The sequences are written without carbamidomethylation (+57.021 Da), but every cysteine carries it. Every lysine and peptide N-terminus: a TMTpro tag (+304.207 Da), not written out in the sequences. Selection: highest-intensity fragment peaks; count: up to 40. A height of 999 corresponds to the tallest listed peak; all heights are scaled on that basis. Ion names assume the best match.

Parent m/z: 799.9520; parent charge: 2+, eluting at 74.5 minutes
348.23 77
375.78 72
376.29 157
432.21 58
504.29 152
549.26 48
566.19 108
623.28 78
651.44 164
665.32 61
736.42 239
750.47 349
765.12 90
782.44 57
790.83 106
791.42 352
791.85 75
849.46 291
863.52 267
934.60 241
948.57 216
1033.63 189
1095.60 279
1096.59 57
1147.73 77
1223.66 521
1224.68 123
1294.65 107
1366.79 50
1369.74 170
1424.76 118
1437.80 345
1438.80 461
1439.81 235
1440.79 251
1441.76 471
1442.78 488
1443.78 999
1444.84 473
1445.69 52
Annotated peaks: 566.19: y4; 665.32: y5 +V; 736.42: y6 +A; 849.46: y7 +L; 948.57: y8 +V; 1095.60: y9 +F; 1223.66: y10 +Q; 376.29: b1 +A; 504.29: b2 +Q; 651.44: b3 +F; 750.47: b4 +V; 863.52: b5 +L; 934.60: b6 +A; 1033.63: b7 +V; 1147.73: b8 +N; 1424.76: b10 +NY; 549.26: y4-NH3; 348.23: a1; 623.28: a3; 791.42: precursor-H2O++; 1096.59: y9 M+1; 1224.68: y10 M+1
Call: AQFVLAVNNYR (almost certain)
Precursor error: -0.4 ppm; Share of listed intensity explained: 48%; Backbone bonds with an ion: 9 of 10; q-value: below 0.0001; Neutral mass: 1597.889 Da

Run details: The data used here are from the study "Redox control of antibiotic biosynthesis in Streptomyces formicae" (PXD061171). The sample analysed here came from Streptomyces formicae. Recorded for this sample: material: whole-cell biomass; medium: SFM agar; time: 5 days growth. Proteins were cut into peptides with trypsin. Instrument: Orbitrap Eclipse; fragmentation: CID. Fragment tolerance: 0.5 m/z.